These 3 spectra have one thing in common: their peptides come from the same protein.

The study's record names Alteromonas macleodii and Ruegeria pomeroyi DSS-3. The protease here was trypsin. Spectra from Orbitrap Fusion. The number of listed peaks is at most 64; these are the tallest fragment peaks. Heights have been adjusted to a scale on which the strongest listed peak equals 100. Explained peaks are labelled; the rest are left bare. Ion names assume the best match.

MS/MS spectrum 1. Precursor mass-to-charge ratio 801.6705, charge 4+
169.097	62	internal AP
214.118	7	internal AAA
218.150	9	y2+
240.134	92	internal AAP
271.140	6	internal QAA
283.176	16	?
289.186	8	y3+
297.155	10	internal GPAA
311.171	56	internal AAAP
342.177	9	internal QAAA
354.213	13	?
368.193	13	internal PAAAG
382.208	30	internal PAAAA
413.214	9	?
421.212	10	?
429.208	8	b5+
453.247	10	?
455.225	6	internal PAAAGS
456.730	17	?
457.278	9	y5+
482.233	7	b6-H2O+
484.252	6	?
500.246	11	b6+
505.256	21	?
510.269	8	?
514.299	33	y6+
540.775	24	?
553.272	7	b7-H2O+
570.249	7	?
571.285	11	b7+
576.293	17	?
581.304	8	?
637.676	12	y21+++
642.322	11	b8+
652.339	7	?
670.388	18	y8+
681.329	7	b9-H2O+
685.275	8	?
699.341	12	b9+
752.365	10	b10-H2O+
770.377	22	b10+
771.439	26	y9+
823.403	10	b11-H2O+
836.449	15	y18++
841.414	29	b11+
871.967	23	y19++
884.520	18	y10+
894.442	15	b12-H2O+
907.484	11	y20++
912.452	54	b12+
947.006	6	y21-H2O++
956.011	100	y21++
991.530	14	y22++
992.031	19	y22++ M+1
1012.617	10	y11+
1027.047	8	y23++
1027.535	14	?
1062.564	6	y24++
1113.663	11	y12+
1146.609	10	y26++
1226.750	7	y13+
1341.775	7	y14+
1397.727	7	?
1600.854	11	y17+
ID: AATGQAAAGAAAPAAAAPAAAGSDDLTKITGVGPAAAK
Match confidence: very high
Alternative assignments: none found

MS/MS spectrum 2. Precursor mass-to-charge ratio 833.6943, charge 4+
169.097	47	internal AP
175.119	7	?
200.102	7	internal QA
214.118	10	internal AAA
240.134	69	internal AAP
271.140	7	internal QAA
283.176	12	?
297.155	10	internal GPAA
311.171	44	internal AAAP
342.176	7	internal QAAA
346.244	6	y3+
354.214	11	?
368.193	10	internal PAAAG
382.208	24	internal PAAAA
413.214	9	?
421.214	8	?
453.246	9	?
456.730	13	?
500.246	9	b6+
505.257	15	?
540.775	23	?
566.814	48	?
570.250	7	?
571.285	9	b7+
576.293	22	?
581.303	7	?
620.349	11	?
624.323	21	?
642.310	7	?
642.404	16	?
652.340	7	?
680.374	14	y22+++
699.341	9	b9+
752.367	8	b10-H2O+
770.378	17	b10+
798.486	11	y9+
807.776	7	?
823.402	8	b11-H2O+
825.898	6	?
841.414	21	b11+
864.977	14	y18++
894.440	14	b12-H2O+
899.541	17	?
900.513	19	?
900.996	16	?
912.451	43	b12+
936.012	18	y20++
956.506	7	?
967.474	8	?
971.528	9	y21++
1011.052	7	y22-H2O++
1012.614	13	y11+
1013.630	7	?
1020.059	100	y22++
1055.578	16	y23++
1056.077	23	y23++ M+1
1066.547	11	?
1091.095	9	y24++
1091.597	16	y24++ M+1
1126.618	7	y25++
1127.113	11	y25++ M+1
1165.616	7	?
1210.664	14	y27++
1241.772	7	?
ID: AATGQAAAGAAAPAAAAPAAAGSDDLTKITGVGPAAAKK
Match confidence: very high
Alternative assignments: none found

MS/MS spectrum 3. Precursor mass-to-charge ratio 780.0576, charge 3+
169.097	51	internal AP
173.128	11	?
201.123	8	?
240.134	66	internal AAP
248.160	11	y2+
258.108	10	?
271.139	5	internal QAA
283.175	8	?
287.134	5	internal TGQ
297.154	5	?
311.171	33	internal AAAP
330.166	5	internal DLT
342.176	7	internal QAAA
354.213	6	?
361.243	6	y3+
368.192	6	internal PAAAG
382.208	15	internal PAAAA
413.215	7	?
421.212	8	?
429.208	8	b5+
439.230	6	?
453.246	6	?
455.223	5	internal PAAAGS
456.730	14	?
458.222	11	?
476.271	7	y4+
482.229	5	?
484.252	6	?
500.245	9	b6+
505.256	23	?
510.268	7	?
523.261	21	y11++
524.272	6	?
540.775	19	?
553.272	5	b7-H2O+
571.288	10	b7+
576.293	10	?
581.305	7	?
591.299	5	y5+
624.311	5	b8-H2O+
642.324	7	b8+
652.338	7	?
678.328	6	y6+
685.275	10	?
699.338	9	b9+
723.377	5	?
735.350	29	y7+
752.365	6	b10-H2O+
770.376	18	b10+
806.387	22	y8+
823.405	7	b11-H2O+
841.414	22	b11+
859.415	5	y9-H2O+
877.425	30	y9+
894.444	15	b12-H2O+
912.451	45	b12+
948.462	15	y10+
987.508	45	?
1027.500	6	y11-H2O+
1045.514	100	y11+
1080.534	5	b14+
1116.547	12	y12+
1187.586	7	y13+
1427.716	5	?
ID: AATGQAAAGAAAPAAAAPAAAGSDDLTK
Match confidence: very high
Alternative assignments: none found

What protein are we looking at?
Large ribosomal subunit protein bL21 (rplU, Q5LRY0, Ruegeria pomeroyi).

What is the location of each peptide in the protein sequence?
AATGQAAAGAAAPAAAAPAAAGSDDLTK (113-140), AATGQAAAGAAAPAAAAPAAAGSDDLTKITGVGPAAAK (113-150), AATGQAAAGAAAPAAAAPAAAGSDDLTKITGVGPAAAKK (113-151).

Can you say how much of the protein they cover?
20% of the protein: 39 of 193 residues.